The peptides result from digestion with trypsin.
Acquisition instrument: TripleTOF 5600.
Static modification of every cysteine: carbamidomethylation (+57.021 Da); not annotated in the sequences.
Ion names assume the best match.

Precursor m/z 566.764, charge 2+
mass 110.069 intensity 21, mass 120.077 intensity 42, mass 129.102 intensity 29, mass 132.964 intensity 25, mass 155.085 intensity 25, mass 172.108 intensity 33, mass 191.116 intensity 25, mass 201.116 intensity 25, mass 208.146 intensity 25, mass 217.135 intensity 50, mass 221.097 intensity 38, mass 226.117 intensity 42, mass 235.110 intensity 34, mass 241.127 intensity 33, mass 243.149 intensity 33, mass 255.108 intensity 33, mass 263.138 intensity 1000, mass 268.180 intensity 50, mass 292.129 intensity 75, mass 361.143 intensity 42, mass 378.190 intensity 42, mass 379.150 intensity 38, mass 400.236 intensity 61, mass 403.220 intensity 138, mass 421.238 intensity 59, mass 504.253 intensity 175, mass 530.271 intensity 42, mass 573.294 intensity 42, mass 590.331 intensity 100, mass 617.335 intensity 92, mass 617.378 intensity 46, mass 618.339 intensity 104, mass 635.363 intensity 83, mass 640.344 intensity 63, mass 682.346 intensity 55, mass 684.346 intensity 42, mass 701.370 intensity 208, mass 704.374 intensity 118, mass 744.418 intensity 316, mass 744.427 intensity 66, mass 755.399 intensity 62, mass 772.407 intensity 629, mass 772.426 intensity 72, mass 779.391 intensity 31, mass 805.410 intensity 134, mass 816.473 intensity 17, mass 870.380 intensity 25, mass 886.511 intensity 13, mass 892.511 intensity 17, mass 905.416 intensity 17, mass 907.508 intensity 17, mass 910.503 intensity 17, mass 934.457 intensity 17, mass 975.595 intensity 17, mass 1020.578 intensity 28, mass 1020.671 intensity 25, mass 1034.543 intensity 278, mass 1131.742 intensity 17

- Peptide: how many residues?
  9 residues.

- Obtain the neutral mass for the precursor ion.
  M = (m/z − 1.00728) × 2 = 1131.513 Da.

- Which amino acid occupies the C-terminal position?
  The residue is phenylalanine (F).

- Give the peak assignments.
  m/z 263.138: y2
m/z 400.236: b3
m/z 618.339: b5
m/z 870.380: b7
m/z 268.180: b2-NH3
m/z 530.271: b4-NH3
m/z 701.370: b6-H3PO4
m/z 772.407: b7-H3PO4

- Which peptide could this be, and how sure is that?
  1) KRDFAT[+79.9663]APF	0.99

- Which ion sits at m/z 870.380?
  m/z 870.380: b7, the first 7 residues (KRDFATA), charge 1+.

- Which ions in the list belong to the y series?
  y2.